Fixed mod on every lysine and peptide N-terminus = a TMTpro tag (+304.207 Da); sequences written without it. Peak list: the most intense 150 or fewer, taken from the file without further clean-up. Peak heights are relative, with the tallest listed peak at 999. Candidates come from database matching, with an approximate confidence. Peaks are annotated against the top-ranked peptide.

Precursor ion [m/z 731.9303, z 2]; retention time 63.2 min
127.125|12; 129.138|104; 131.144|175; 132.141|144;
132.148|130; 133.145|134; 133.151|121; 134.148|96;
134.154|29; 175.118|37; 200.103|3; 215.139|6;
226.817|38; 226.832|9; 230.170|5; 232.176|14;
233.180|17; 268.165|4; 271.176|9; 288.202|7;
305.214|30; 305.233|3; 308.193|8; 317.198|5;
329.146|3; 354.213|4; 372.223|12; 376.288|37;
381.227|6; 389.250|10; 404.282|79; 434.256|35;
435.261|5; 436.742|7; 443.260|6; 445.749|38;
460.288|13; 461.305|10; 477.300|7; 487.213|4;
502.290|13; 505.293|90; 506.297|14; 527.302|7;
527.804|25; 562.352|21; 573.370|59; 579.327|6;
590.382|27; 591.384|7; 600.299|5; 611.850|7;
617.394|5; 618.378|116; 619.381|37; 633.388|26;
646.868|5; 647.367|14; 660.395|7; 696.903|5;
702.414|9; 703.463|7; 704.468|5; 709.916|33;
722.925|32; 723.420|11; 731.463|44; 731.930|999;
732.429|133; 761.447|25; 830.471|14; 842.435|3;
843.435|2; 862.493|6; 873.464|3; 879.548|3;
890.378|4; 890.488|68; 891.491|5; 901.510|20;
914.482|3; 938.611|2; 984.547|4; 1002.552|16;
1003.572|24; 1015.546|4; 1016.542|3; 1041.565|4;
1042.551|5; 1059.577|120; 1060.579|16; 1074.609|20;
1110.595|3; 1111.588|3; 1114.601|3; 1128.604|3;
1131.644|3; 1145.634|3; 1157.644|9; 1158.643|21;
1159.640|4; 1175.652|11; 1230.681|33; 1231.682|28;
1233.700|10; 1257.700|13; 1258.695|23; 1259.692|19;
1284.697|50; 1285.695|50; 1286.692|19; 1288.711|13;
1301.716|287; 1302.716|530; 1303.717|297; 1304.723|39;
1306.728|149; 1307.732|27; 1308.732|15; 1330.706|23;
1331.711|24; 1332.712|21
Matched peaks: y1 (175.12) | y2 (288.20) | y3 (389.25) | y4 (460.29) | y5 (573.37) | y6 (702.41) | y7 (830.47) | y8 (901.51) | y9 (1002.55) | y10 (1059.58) | b1 (404.28) | b2 (461.31) | b3 (562.35) | b4 (633.39) | b5 (761.45) | b6 (890.49) | b7 (1003.57) | b8 (1074.61) | b9 (1175.65) | y2-NH3 (271.18) | y3-NH3 (372.22) | y4-NH3 (443.26) | y9-H2O (984.55) | y10-H2O (1041.57) | y10-NH3 (1042.55) | b6-NH3 (873.46) | b9-H2O (1157.64) | a1 (376.29) | a6 (862.49) | precursor-H2O++ (722.93) | precursor++ (731.93) | internal-AQE (329.15) | whole tag (305.21) | reporter ion (127.13) | reporter ion (129.14) | reporter ion (131.14) | reporter ion (132.14) | reporter ion (132.15) | reporter ion (133.15) | reporter ion (133.15) | reporter ion (134.15) | reporter ion (134.15) | precursor-H2O++ 13C (723.42) | precursor++ 13C (732.43) | b6 13C (891.49) | y10 13C (1060.58)
Sequence: VGTAQELATLR
Posterior probability: 0.99
Modified residues: only the fixed ones | Elemental formula: C57[13C]7H112N16[15N]2O20 | Error: -1.0 ppm | Explained intensity: 54% | Precursor neutral mass: 1461.846 Da

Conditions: Protein digestion was performed with trypsin. MS/MS acquired on Orbitrap Fusion Lumos.